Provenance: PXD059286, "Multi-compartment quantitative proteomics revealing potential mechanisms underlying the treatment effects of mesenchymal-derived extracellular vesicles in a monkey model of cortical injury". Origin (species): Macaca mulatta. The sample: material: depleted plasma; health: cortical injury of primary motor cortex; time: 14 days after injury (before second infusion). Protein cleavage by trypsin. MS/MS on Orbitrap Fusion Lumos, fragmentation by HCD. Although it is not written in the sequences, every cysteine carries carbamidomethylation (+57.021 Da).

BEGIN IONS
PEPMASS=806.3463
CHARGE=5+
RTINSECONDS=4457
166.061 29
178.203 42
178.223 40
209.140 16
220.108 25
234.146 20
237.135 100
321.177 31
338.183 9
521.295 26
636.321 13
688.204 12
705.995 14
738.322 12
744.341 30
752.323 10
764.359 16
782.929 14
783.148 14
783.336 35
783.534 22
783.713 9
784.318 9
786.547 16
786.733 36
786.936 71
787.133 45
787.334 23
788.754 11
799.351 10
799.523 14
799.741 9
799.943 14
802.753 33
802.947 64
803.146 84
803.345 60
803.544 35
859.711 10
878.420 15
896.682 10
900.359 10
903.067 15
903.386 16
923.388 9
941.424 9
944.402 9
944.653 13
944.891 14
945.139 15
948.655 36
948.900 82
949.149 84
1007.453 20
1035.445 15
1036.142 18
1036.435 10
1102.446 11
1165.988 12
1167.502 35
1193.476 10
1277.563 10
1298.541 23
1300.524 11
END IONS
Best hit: VHTECCHGDLLECADDRADLAKYMCENQDSISSK (90%)
Monoisotopic mass: 4026.6911 Da | Bonds covered: 14 of 33 | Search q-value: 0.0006 | Order not shown by the fragments: V1-H2, E4-H7, G8-E12, C13-D15, R17-Y23, N27-Q28, S30-I31, S33-K34
Identified fragments: 209.140 -> a2, 234.146 -> y2, 237.135 -> b2, 321.177 -> y3, 338.183 -> b3, 521.295 -> y5, 636.321 -> y6, 705.995 -> y18(3+), 744.341 -> y19(3+), 802.753 -> prec-H2O(5+), 802.947 -> prec-NH3(5+), 803.146 -> prec-NH3(5+)+i, 803.345 -> prec-NH3(5+)+2i, 803.544 -> prec-NH3(5+)+3i, 859.711 -> y22(3+), 878.420 -> y8, 1007.453 -> y9, 1035.445 -> y27(3+), 1167.502 -> y10, 1298.541 -> y11